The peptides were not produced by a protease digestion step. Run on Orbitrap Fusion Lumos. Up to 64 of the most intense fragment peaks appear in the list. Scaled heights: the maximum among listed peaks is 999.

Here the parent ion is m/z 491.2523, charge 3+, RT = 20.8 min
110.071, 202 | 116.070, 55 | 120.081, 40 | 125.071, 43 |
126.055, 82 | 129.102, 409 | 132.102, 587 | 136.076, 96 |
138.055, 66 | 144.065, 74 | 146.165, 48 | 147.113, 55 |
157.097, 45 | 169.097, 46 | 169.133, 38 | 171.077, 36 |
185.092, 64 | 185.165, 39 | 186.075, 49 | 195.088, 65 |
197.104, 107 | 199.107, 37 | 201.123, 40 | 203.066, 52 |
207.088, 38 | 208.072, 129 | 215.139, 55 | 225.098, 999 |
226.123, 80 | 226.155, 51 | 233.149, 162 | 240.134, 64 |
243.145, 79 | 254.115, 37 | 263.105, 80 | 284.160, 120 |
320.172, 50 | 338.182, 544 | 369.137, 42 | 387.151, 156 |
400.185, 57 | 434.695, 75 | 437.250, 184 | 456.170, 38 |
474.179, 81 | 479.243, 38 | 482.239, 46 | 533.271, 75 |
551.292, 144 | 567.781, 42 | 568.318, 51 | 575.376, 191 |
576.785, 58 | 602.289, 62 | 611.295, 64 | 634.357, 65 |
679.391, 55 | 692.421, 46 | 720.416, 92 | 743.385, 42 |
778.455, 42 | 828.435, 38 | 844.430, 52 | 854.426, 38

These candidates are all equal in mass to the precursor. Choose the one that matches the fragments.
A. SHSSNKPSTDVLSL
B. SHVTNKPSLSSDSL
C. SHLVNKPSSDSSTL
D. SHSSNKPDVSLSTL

Option: C; peptide: SHLVNKPSSDSSTL. For the b and y ions, the match counts are 2 for A, 2 for B, 10 for C and 4 for D.

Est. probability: 99%
Peak labels:
132.10: y(1)
233.15: y(2)
567.78: y(11) 2+
225.10: b(2)
338.18: b(3)
437.25: b(4)
551.29: b(5)
679.39: b(6)
533.27: b(10) 2+
576.79: b(11) 2+
215.14: y(2)-H2O
207.09: b(2)-H2O
320.17: b(3)-H2O
611.30: b(12)-H2O 2+
197.10: a(2)
157.10: int PS-CO
185.09: int PS
203.07: int SD
226.16: int KP
243.15: int NK
387.15: int PSSD
110.07: H immonium